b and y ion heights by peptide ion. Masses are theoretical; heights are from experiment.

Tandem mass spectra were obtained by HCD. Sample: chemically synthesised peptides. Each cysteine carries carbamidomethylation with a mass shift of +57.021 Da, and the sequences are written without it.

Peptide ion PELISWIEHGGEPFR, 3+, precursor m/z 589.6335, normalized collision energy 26
175.119: 128 y1
227.103: 824 b2
340.187: 487 b3
400.196: 275 y7^2+
419.240: 158 y3
453.271: 148 b4
464.717: 110 y8^2+
521.259: 150 y9^2+
540.303: 112 b5
553.287: 126 b9^2+
581.798: 79 b10^2+
605.304: 133 y5
614.299: 222 y10^2+
657.815: 759 y11^2+
662.326: 297 y6
714.357: 538 y12^2+
726.382: 119 b6
770.899: 1000 y13^2+
799.385: 198 y7
835.420: 487 y14^2+
928.427: 132 y8

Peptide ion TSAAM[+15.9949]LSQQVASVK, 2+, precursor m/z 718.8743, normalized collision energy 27
147.113: 191 y1
189.087: 98 b2
246.181: 124 y2
260.124: 249 b3
331.161: 213 b4
333.213: 338 y3
404.250: 374 y4
478.197: 163 b5
503.319: 149 y5
553.797: 187 y10^2+
589.316: 197 y11^2+
591.281: 137 b6
624.834: 108 y12^2+
631.377: 172 y6
668.350: 44 y13^2+
759.436: 242 y7
806.371: 26 b8
846.468: 1000 y8
934.430: 51 b9
959.552: 645 y9
1033.498: 63 b10
1104.535: 55 b11
1106.587: 390 y10
1177.625: 203 y11
1191.567: 11 b12
1248.662: 75 y12
1290.636: 5 b13

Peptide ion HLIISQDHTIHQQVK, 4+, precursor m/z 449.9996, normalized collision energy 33
147.113: 460 y1
246.181: 147 y2
251.150: 1000 b2
320.182: 76 y5^2+
330.854: 85 y8^3+
364.234: 882 b3
374.240: 82 y3
427.248: 91 y7^2+
472.751: 54 b8^2+
475.253: 188 b12^3+
477.318: 471 b4
478.588: 396 y12^3+
495.778: 225 y8^2+
502.298: 207 y4
517.939: 165 b13^3+
523.275: 193 b9^2+
553.291: 335 y9^2+
564.350: 109 b5
579.817: 81 b10^2+
617.320: 184 y10^2+
639.357: 247 y5
648.346: 102 b11^2+
660.836: 639 y11^2+
712.376: 87 b12^2+
717.378: 236 y12^2+
807.436: 61 b7
853.489: 93 y7

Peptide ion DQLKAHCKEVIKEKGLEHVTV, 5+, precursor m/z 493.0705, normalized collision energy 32
110.071: 510 H immonium
118.086: 827 y1
219.134: 1000 y2
228.134: 17 y4^2+
244.093: 863 b2
318.202: 19 y3
347.188: 55 b6^2+
357.177: 80 b3
370.850: 12 b9^3+
427.203: 58 b7^2+
451.270: 33 y12^3+
455.261: 51 y4
484.266: 107 b12^3+
485.272: 56 b4
491.250: 139 b8^2+
494.284: 34 y13^3+
506.277: 58 y9^2+
569.979: 54 b14^3+
570.325: 129 y10^2+
590.326: 57 y15^3+
605.306: 192 b10^2+
626.867: 38 y11^2+
659.691: 35 y17^3+
661.848: 86 b11^2+
669.695: 134 b17^3+
693.368: 71 b6
702.389: 42 y18^3+
715.381: 604 b18^3+
725.895: 37 b12^2+
748.404: 32 b19^3+

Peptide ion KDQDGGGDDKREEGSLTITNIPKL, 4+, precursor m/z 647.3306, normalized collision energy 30
132.102: 75 y1
244.129: 41 b2
260.197: 135 y2
343.216: 43 y6^2+
357.250: 1000 y3
372.188: 13 b3
399.758: 41 y7^2+
450.282: 12 y8^2+
470.334: 130 y4
487.215: 119 b4
525.561: 50 b15^3+
544.236: 13 b5
563.255: 108 b16^3+
584.377: 196 y5
596.938: 123 b17^3+
634.633: 19 b18^3+
685.424: 622 y6
706.330: 29 b20^3+
715.811: 33 b13^2+
744.321: 48 b14^2+
773.306: 97 b8
787.838: 237 b15^2+
798.508: 195 y7
820.073: 28 y23^3+
844.380: 271 b16^2+
888.333: 89 b9
894.903: 428 b17^2+
899.556: 129 y8
951.445: 83 b18^2+
1001.969: 31 b19^2+
1058.991: 57 b20^2+

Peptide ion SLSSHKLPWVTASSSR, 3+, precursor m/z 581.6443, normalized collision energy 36
175.119: 121 y1
201.123: 186 b2
262.151: 17 y2
349.183: 46 y3
425.743: 20 b8^2+
436.215: 271 y4
495.754: 23 y9^2+
507.252: 338 y5
512.246: 65 b5
518.782: 41 b9^2+
568.317: 22 b10^2+
608.300: 1000 y6
640.341: 93 b6
707.368: 383 y7
753.425: 140 b7
893.448: 137 y8
990.500: 323 y9
1036.557: 52 b9
1103.584: 74 y10
1231.679: 17 y11

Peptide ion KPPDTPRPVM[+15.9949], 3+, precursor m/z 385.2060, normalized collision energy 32
166.053: 1000 y1
219.621: 24 b4^2+
226.155: 401 b2
265.122: 82 y2
270.145: 30 b5^2+
308.168: 156 y5^2+
323.208: 43 b3
362.174: 154 y3
396.722: 230 b7^2+
438.235: 774 b4
445.248: 132 b8^2+
464.731: 43 y8^2+
494.782: 354 b9^2+
513.258: 48 y9^2+
518.276: 180 y4
539.282: 123 b5
615.328: 947 y5
716.376: 79 y6
831.403: 56 y7
928.456: 54 y8

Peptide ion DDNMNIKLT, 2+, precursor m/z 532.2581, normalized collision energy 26
120.066: 946 y1
231.061: 529 b2
233.150: 635 y2
345.104: 767 b3
360.210: 34 y6^2+
361.245: 1000 y3
416.187: 97 b7^2+
417.231: 222 y7^2+
472.729: 61 b8^2+
474.329: 366 y4
474.745: 28 y8^2+
476.145: 192 b4
588.372: 793 y5
590.188: 269 b5
703.272: 695 b6
719.412: 371 y6
831.367: 167 b7
833.455: 291 y7
944.451: 522 b8
948.482: 9 y8

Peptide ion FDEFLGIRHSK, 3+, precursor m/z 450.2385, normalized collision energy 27
147.113: 155 y1
234.145: 52 y2
263.103: 149 b2
349.209: 51 y6^2+
392.145: 61 b3
405.751: 101 y7^2+
479.285: 167 y8^2+
543.806: 586 y9^2+
558.285: 53 b9^2+
601.320: 1000 y10^2+
697.410: 127 y6